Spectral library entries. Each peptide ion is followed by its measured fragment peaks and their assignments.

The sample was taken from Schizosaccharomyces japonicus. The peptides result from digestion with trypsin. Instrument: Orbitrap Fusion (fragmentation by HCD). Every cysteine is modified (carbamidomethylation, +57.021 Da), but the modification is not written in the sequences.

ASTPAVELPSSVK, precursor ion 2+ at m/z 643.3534
513.79 100 y10++
1026.58 73 y10
173.48 54
858.49 32 y8
759.42 29 y7
555.31 25 y11-H2O++
517.30 24 y5
1071.58 22
929.53 21 y9
1139.66 16
492.77 16
829.38 14
1002.82 14
1005.44 14
630.38 13 y6
443.24 12
928.43 12
793.44 11
564.32 11 y11++
252.14 10
761.33 10
1111.64 10
169.10 8 int(PA)
147.08 8
370.95 8
159.09 8
187.14 8
173.13 7
111.02 7
168.88 7
171.11 7 int(AV)
224.82 7
163.03 7
171.27 7
160.15 7
193.87 7
117.34 6
131.48 6
105.26 6
Match probability: 99%